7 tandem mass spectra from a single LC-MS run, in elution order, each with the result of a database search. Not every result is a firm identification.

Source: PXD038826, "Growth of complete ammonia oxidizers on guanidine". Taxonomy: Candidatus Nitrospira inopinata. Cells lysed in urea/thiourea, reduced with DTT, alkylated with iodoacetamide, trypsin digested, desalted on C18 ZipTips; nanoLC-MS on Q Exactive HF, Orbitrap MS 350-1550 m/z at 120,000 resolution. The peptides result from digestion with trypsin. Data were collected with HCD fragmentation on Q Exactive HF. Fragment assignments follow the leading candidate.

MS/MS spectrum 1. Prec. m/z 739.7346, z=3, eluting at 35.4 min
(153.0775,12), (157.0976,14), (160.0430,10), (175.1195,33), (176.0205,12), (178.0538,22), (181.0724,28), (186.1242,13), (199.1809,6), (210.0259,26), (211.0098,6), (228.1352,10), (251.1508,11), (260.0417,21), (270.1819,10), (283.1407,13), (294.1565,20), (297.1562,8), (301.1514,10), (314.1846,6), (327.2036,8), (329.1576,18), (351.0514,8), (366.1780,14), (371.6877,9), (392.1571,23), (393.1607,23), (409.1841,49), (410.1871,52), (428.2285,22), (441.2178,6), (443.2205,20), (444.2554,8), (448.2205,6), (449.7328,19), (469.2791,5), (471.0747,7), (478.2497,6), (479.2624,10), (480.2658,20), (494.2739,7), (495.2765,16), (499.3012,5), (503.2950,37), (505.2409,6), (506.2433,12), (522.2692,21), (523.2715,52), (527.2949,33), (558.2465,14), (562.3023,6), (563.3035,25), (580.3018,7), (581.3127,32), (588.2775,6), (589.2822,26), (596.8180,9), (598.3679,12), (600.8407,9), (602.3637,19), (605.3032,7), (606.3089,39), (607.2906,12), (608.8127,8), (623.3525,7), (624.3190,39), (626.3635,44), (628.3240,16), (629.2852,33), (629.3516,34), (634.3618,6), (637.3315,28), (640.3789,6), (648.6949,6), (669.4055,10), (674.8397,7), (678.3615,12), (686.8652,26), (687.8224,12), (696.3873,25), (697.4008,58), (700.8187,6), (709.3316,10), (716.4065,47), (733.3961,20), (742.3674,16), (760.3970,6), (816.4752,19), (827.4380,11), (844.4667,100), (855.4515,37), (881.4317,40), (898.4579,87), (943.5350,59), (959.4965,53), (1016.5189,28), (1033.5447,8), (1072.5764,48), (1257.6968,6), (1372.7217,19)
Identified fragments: b8 = 844.4667, y8 = 943.5350, b7 = 697.4008, b9 = 959.4965, y9 = 1072.5764, y6 = 716.4065, b6 = 626.3635, y4 = 503.2950, y11^2+ = 629.3516, b5 = 527.2949, y1 = 175.1195, b12^2+ = 637.3315, b10 = 1016.5189, b13^2+ = 686.8652, b4 = 428.2285, prec-H2O^3+ = 733.3961, y5 = 602.3637, b13 = 1372.7217, a8 = 816.4752, b3 = 329.1576, b12-H2O^2+ = 628.3240, a6 = 598.3679, b8-NH3 = 827.4380, a7 = 669.4055, int(VVA) = 270.1819, int(N[Deamidated]GK) = 301.1514, y10^2+ = 600.8407, y11 = 1257.6968, y13^2+ = 760.3970, int(FN[Deamidated]GK) = 448.2205, a5 = 499.3012
Peptide matches:
1) RGDVVVAFN[Deamidated]GKEVQNVSQLR picked at isotope +1 - 90%
Calculated monoisotopic mass: 2215.1709 Da; Intensity explained: 42%; Protein match: Protease Do (degP, A0A0S4KWP4)

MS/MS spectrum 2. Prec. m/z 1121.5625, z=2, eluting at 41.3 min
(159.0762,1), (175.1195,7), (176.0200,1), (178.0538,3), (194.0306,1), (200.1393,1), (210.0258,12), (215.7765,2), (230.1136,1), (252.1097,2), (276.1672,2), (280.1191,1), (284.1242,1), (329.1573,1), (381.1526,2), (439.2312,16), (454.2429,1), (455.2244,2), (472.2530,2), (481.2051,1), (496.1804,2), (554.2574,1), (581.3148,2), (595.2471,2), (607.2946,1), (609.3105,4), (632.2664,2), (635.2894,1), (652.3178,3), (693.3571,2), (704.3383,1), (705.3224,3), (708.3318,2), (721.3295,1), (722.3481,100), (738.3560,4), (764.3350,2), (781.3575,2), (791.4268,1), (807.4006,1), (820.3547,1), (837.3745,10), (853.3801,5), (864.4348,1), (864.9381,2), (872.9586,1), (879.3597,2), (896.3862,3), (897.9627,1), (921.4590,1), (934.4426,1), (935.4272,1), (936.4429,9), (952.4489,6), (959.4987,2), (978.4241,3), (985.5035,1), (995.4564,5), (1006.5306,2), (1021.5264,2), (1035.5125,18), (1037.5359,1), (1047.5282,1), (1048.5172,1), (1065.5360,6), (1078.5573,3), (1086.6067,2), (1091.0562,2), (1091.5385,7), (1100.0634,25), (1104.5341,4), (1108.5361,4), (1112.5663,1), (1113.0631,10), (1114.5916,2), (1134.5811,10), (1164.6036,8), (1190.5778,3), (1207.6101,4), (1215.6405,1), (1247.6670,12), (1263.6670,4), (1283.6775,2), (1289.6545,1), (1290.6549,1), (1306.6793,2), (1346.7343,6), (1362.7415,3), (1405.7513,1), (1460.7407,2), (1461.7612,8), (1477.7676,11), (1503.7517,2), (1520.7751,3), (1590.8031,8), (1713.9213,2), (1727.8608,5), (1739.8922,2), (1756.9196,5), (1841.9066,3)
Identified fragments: y6 = 722.3481, y9 = 1035.5125, y3 = 439.2312, y11 = 1247.6670, y10 = 1134.5811, y7 = 837.3745, y8 = 936.4429, y13 = 1461.7612, y14 = 1590.8031, y1 = 175.1195, y12 = 1346.7343, y15 = 1727.8608, b9 = 995.4564, b10 = 1108.5361, b11 = 1207.6101, b14 = 1520.7751, y16 = 1841.9066, b8 = 896.3862, b9-NH3 = 978.4241, b11-NH3 = 1190.5778, y6-NH3 = 705.3224, b6 = 652.3178, b14-NH3 = 1503.7517, b12 = 1306.6793, y15^2+ M+1 = 864.9381, b8-NH3 = 879.3597, b7 = 781.3575, b7-NH3 = 764.3350, int(NHED) = 496.1804, int(NH) = 252.1097, y2 = 276.1672, int(NHE) = 381.1526, b6-NH3 = 635.2894, y6-H2O = 704.3383, b3 = 230.1136, b13 = 1405.7513, y7-NH3 = 820.3547, b12-NH3 M+1 = 1290.6549, b12-NH3 = 1289.6545, int(HEDV) = 481.2051, y4 = 554.2574, y16^2+ = 921.4590, y15^2+ = 864.4348, b2 = 159.0762, int(DPA) = 284.1242
Peptide matches:
1) SAAK[Carbamyl]NHEDVLVVVDPADYTR - 80%
2) [Carbamyl]-SAAKNHEDVLVVVDPADYTR - 5%
3) something unlisted - 15%
Protein match: Bifunctional purine biosynthesis protein PurH (purH, A0A0S4KW79)

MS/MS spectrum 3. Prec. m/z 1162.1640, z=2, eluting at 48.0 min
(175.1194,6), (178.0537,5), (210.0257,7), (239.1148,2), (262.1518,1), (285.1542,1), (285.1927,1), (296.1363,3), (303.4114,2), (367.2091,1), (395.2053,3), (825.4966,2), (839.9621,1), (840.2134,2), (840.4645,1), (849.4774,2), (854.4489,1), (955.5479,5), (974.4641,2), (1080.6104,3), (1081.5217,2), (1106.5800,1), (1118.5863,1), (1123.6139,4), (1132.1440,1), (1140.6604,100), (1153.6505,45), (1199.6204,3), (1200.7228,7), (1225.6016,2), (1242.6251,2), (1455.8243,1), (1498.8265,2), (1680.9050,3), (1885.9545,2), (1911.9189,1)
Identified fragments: prec-NH3^2+ = 1153.6505, y11 = 1200.7228, y1 = 175.1194, y17^2+ = 955.5479, b9 = 1123.6139, y15-NH3 = 1680.9050, y8 = 825.4966, y15^2+ = 849.4774, b12 = 1498.8265, y15-H2O^2+ = 840.4645, b9-NH3 = 1106.5800, b2 = 285.1927
Peptide matches:
1) [Carbamyl]-IKEVLPREDYIVPIGQAAIR - 20%
2) IK[Carbamyl]EVLPREDYIVPIGQAAIR - 15%
3) something unlisted - 65%

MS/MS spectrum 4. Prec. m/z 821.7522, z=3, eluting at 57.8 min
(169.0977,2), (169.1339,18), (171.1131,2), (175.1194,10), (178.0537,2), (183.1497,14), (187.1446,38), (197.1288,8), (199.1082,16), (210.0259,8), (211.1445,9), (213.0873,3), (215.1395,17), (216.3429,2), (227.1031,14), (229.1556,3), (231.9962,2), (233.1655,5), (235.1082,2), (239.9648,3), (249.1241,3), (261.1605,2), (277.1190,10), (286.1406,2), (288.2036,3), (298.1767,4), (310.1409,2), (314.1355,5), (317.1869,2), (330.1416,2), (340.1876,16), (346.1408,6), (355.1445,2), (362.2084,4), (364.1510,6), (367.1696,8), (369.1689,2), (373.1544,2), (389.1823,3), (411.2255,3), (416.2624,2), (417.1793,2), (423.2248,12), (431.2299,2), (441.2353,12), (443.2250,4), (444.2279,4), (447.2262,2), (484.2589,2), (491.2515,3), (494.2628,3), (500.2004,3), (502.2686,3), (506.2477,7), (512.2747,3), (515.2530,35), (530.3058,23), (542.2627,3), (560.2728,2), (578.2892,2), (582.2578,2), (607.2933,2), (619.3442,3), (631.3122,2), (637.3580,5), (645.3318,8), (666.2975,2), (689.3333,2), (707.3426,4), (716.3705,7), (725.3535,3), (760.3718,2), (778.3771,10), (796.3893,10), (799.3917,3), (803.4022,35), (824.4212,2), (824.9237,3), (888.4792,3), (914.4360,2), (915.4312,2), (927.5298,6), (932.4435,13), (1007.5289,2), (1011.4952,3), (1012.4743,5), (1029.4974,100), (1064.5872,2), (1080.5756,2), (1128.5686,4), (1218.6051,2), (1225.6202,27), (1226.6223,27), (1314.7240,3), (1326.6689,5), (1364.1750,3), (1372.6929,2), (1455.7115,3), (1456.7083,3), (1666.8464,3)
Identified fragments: y9 = 1029.4974, a2 = 187.1446, y9^2+ = 515.2530, y7 = 803.4022, y11 M+1 = 1226.6223, y11 = 1225.6202, y4 = 530.3058, b2 = 215.1395, int(PIE) = 340.1876, int(TP) = 199.1082, int(PE) = 227.1031, int(PI-CO) = 183.1497, y8 = 932.4435, int(PVPE) = 423.2248, int(PIET) = 441.2353, y1 = 175.1194, b7-H2O = 778.3771, int(FE) = 277.1190, b7 = 796.3893, int(PI) = 211.1445, y5 = 645.3318, b2-H2O = 197.1288, y6 = 716.3705, y9-H2O^2+ = 506.2477, int(FES) = 364.1510, int(FES-H2O) = 346.1408, y9-NH3 = 1012.4743, int(IF-CO) = 233.1655, y12 = 1326.6689, int(PES) = 314.1355, int(PIETPV) = 637.3580, b6-H2O = 707.3426, y10 = 1128.5686, b3 = 362.2084, int(TPV) = 298.1767, int(FE-CO) = 249.1241, y2 = 288.2036, y13 M+1 = 1456.7083, y9-H2O = 1011.4952, b6 = 725.3535, y15-H2O^2+ M+1 = 824.9237, b4 = 491.2515, int(APIE) = 411.2255, int(PESAD) = 500.2004, y13 = 1455.7115, int(IF) = 261.1605, int(AP) = 169.0977, b5-H2O = 560.2728, y15-H2O^2+ = 824.4212, y8-H2O M+1 = 915.4312, int(SF) = 235.1082, y8-H2O = 914.4360, y3 = 416.2624, b11-H2O = 1218.6051, int(TP-CO) = 171.1131, b5 = 578.2892
Peptide matches:
1) TIFESFAPIETPVPESADNQLR picked at isotope +2 - 99%
Calculated monoisotopic mass: 2460.2173 Da; Intensity explained: 81%; Protein match: Uncharacterized protein (NITINOP_3201, A0A0S4KXT7)

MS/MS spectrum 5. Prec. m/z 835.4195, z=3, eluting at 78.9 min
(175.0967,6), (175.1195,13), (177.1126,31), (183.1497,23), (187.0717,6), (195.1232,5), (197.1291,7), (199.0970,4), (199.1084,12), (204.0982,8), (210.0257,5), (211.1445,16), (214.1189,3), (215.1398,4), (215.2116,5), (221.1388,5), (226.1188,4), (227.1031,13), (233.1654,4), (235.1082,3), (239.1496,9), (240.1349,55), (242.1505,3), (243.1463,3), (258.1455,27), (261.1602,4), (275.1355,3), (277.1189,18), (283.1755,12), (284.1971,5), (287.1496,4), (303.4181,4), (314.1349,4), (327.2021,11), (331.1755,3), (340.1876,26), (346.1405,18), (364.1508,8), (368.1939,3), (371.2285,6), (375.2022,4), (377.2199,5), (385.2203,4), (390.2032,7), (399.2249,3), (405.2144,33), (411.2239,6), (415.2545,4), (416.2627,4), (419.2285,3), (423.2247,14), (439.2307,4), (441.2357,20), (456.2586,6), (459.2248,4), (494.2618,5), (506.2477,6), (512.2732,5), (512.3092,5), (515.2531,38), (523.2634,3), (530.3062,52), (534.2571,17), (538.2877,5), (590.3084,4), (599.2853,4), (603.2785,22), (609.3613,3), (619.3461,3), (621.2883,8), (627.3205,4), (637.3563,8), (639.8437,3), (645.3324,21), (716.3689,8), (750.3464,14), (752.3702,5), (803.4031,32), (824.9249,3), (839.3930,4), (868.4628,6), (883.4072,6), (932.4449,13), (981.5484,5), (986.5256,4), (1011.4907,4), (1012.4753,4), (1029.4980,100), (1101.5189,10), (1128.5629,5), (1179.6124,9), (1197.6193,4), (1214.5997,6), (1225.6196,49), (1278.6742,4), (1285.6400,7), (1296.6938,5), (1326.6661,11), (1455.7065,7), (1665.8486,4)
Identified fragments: y9 = 1029.4980, b2-H2O = 240.1349, y4 = 530.3062, y11 = 1225.6196, y9^2+ = 515.2531, b3 = 405.2144, y7 = 803.4031, b2 = 258.1455, int(PIE) = 340.1876, int(PI-CO) = 183.1497, b5-H2O = 603.2785, y5 = 645.3324, int(PIET) = 441.2357, int(FES-H2O) = 346.1405, int(FE) = 277.1189, b4 = 534.2571, int(PI) = 211.1445, b6-H2O = 750.3464, int(PVPE) = 423.2247, y8 = 932.4449, y1 = 175.1195, int(PE) = 227.1031, int(TP) = 199.1084, y12 = 1326.6661, int(FES) = 364.1508, b5 = 621.2883, y6 = 716.3689, int(PIETPV) = 637.3563, int(PV) = 197.1291, int(IFE) = 390.2032, y13 = 1455.7065, int(APIE) = 411.2239, y9-H2O^2+ = 506.2477, int(AD) = 187.0717, a3 = 377.2199, y10 = 1128.5629, int(PIETP) = 538.2877, int(IF) = 261.1602, y15 = 1665.8486, b7 = 839.3930, y3 = 416.2627, y9-H2O = 1011.4907, y9-NH3 = 1012.4753, int(IF-CO) = 233.1654, y5-H2O = 627.3205, int(PES) = 314.1349, int(QL) = 242.1505, int(SF) = 235.1082
Peptide matches:
1) [Carbamyl]-TIFESFAPIETPVPESADNQLR - 90%
Calculated monoisotopic mass: 2503.2231 Da; Intensity explained: 73%; Protein match: Uncharacterized protein (NITINOP_3201, A0A0S4KXT7)

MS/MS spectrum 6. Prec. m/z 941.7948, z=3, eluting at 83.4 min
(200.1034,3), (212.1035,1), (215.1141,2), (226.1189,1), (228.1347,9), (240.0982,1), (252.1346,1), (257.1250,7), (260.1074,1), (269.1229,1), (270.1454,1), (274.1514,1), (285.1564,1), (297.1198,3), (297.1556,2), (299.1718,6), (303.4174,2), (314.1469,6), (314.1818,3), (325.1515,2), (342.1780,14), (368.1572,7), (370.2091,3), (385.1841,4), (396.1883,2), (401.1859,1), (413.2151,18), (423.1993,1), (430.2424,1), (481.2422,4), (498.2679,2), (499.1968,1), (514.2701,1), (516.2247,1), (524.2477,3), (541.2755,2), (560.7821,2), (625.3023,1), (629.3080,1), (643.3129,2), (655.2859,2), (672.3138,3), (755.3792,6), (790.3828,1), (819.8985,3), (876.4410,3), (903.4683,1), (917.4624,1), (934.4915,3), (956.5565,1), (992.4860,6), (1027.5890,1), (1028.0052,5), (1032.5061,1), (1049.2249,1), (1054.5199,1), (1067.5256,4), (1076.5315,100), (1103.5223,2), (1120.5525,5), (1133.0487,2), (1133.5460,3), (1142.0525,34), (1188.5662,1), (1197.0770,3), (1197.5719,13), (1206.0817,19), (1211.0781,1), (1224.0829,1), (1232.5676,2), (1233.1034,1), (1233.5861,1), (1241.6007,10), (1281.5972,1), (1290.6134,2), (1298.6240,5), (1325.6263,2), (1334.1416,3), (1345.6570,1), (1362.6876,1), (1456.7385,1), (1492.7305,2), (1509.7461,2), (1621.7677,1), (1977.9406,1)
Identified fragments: y20^2+ = 1076.5315, y21^2+ = 1142.0525, y22^2+ = 1206.0817, b4 = 413.2151, b3 = 342.1780, y22-NH3^2+ = 1197.5719, y23^2+ = 1241.6007, b2 = 228.1347, int(ANA) = 257.1250, y18^2+ = 992.4860, int(NAQ) = 314.1469, y14^2+ = 755.3792, y24^2+ = 1298.6240, y19^2+ = 1028.0052, y11 = 1120.5525, int(ANAQ) = 385.1841, y20-H2O^2+ = 1067.5256, y22-H2O^2+ = 1197.0770, b5-NH3 = 524.2477, a3 = 314.1818, y16^2+ = 876.4410, y25^2+ = 1334.1416, y21-NH3^2+ = 1133.5460, y9 = 934.4915, y15^2+ = 819.8985, b6 = 672.3138, int(AQ) = 200.1034, b5 = 541.2755, b4-NH3 = 396.1883, int(PATMLE) = 643.3129, y25-NH3^2+ = 1325.6263, y11-NH3 = 1103.5223, y12-NH3 = 1232.5676, b6-NH3 = 655.2859, y14 = 1509.7461, y21-H2O^2+ = 1133.0487, b3-NH3 = 325.1515, y11^2+ = 560.7821, y14-NH3 = 1492.7305, int(PAT) = 270.1454, int(MPAT) = 401.1859, y12^2+ = 625.3023, y9-NH3 = 917.4624, y13-NH3 = 1345.6570, int(PATML) = 514.2701, int(QM) = 260.1074, int(PAT-H2O) = 252.1346, y13 = 1362.6876, y15-NH3 = 1621.7677
Peptide matches:
1) [Carbamyl]-LANAQMPATMLEFLEGEASTMAAARR - 80%
2) something unlisted - 20%

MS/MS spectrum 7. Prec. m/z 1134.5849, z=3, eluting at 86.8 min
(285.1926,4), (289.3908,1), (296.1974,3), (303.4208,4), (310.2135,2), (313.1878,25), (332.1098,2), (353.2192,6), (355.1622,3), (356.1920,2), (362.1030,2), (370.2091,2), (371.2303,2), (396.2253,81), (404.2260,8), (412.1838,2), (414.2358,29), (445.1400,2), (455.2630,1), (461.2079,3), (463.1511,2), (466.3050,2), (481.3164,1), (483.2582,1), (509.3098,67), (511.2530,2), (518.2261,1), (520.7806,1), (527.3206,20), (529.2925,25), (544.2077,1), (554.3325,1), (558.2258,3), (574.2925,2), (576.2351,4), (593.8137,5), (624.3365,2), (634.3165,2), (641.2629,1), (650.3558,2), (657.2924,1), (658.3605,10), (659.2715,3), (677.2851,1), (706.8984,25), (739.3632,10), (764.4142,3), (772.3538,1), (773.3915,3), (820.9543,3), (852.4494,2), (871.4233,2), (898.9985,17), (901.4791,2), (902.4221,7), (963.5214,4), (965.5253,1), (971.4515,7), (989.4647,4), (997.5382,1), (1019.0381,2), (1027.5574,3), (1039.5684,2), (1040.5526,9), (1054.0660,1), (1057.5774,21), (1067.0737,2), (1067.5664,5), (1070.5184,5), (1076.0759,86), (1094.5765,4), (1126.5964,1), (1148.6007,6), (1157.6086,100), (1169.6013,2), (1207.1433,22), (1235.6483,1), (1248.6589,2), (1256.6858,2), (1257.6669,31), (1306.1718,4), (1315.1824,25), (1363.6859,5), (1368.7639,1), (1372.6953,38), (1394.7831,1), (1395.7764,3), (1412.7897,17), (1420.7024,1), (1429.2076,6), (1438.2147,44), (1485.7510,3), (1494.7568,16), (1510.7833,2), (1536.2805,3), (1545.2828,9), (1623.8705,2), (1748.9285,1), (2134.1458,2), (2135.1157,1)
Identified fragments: y21^2+ = 1157.6086, y20^2+ = 1076.0759, b4-H2O = 396.2253, b5-H2O = 509.3098, y26^2+ = 1438.2147, y25^2+ = 1372.6953, y23^2+ = 1257.6669, b4 = 414.2358, y24^2+ = 1315.1824, y13^2+ = 706.8984, y10^2+ = 529.2925, b3 = 313.1878, y22^2+ = 1207.1433, y10 = 1057.5774, b5 = 527.3206, y13 = 1412.7897, y17^2+ = 898.9985, y27^2+ = 1494.7568, b6 = 658.3605, y28^2+ = 1545.2828, y10-NH3 = 1040.5526, y4 = 404.2260, b9-H2O = 971.4515, y26-H2O^2+ = 1429.2076, y21-H2O^2+ = 1148.6007, y20-NH3^2+ = 1067.5664, b10-H2O = 1070.5184, y25-H2O^2+ = 1363.6859, y11^2+ = 593.8137, a3 = 285.1926, b9 = 989.4647, y18^2+ = 963.5214, y24-H2O^2+ = 1306.1718, y15^2+ = 820.9543, int(PQE) = 355.1622, y28-H2O^2+ = 1536.2805, y14^2+ = 764.4142, y19^2+ = 1027.5574, b7 = 773.3915, int(TLMD) = 461.2079, y27-H2O^2+ = 1485.7510, y6 = 634.3165, int(PQEGV) = 511.2530, y20-H2O^2+ = 1067.0737, y12^2+ = 650.3558, y23-H2O^2+ = 1248.6589, y11-NH3 = 1169.6013, y19-NH3^2+ = 1019.0381, int(DDT) = 332.1098, int(PQEG) = 412.1838, y14-NH3 = 1510.7833, y10-H2O = 1039.5684, int(PQEGVL) = 624.3365, int(MDDT) = 463.1511, int(MDD) = 362.1030, y15-NH3 = 1623.8705, int(YPQE) = 518.2261, y10-NH3^2+ = 520.7806, y13-H2O = 1394.7831
Peptide matches:
1) [Carbamyl]-GVLTLMDDTVYPQEGVLDLLEPGLRTETGAR - 90%
Calculated monoisotopic mass: 3400.7184 Da; Intensity explained: 90%; Protein match: Toluene efflux pump periplasmic linker protein TtgA (ttgA, A0A0S4KRY5)